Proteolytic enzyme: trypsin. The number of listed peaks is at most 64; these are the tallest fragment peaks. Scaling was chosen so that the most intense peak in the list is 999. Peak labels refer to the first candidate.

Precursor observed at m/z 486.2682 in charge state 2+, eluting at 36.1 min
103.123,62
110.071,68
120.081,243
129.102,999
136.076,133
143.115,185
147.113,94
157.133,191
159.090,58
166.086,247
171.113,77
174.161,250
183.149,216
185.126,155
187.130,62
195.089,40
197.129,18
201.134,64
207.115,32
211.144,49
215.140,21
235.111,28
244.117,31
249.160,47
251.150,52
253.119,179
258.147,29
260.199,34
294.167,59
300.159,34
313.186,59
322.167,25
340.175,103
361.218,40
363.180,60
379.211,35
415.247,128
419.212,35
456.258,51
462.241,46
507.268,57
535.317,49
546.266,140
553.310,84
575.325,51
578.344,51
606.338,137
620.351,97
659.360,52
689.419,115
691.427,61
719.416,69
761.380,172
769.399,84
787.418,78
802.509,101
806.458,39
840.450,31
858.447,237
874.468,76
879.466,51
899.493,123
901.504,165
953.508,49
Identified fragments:
* 166.086 = y1 +F
* 253.119 = y2 +S
* 546.266 = y5 +HGV
* 659.360 = y6 +L
* 787.418 = y7 +Q
* 858.447 = y8 +A
* 185.126 = b2 +IA
* 313.186 = b3 +Q
* 620.351 = b6 +LHG
* 719.416 = b7 +V
* 806.458 = b8 +S
* 235.111 = y2-H2O
* 769.399 = y7-H2O
* 157.133 = a2
* 691.427 = a7
* 379.211 = int. QLH
* 110.071 = H immonium
* 120.081 = F immonium
Interpretation: IAQLHGVSF
Estimated probability: 99%
Chemical formula: C45H70N12O12
Calculated mass: 970.5236 Da
Explained intensity: 32%
Backbone bonds with an ion: 7 of 8
Observed mass: 970.522 Da